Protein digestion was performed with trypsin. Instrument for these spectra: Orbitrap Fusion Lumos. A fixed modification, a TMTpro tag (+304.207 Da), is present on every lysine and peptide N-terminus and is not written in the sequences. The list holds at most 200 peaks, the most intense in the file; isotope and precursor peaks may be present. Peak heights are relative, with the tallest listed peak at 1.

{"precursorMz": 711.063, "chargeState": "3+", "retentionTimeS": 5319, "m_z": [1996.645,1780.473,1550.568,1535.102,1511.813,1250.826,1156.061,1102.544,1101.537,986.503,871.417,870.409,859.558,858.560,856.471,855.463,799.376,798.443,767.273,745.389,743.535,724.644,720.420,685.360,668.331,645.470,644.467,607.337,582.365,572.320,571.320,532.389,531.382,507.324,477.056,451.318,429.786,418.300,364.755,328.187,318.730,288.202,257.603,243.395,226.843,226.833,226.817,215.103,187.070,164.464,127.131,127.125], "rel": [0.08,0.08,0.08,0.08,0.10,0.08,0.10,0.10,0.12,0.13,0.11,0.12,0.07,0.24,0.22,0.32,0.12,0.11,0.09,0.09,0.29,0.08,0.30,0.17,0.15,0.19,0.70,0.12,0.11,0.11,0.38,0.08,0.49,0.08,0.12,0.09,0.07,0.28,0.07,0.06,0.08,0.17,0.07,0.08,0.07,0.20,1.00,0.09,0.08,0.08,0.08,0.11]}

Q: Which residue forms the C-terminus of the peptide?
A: R, that is, arginine.

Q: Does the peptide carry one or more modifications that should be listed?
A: None to report.

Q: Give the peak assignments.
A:
y2+	288.202
y5+	571.320
y6+	685.360
y7+	798.443
y8+	855.463
y9+	986.503
y10+	1101.537
b1+	418.300
b2+	531.382
b3+	644.467
b4+	743.535
b5+	858.560
y6-NH3+	668.331
int DA	187.070
int VD	215.103
int IVD	328.187
tag reporter	127.125
tag reporter	127.131
b2+ isotope	532.389
y5+ isotope	572.320
b3+ isotope	645.470
y8+ isotope	856.471
b5+ isotope	859.558
y10+ isotope	1102.544

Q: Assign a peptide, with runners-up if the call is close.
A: LLIVDATDMGLNPGEIR [near certain]

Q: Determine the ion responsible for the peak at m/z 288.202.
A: For m/z 288.202, the assignment is y2+: the last 2 residues (IR), charge 1+.